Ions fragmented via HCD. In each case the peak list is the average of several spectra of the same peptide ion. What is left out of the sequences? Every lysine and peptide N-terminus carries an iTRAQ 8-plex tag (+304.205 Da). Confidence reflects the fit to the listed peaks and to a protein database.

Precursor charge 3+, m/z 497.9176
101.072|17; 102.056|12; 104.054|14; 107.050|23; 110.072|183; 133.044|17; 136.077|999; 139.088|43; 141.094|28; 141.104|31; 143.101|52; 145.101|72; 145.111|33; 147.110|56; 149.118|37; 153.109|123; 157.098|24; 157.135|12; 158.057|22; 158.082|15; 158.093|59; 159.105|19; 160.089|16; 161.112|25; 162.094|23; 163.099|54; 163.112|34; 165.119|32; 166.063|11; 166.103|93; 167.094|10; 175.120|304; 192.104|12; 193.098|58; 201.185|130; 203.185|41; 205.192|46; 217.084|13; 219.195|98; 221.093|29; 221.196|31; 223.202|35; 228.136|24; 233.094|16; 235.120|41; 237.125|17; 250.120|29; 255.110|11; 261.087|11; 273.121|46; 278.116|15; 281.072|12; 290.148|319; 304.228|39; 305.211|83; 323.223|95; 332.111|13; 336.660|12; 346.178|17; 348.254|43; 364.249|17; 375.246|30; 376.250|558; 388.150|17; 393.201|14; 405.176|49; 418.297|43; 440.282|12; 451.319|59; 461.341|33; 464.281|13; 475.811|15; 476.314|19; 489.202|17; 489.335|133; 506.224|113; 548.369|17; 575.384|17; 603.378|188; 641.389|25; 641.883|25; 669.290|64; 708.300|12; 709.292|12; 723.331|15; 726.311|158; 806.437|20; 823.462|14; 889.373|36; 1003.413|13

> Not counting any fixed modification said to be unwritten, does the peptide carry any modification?
No, there is none to report.

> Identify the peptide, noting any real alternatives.
AINYGYTDDR
P(correct): 99%

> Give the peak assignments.
136.077: Y immonium | 158.093: y1-NH3 | 175.120: y1 | 193.098: internal YG-CO | 217.084: internal TD | 221.093: internal YG | 228.136: internal IN | 250.120: internal NY-CO | 273.121: y2-NH3 | 278.116: internal NY | 290.148: y2 | 305.211: intact tag | 332.111: internal TDD | 348.254: a1 | 376.250: b1 | 388.150: y3-NH3 | 405.176: y3 | 461.341: a2 | 489.202: y4-NH3 | 489.335: b2 | 506.224: y4 | 575.384: a3 | 603.378: b3 | 669.290: y5 | 708.300: y6-H2O | 709.292: y6-NH3 | 726.311: y6 | 806.437: b5-NH3 | 823.462: b5 | 889.373: y7 | 1003.413: y8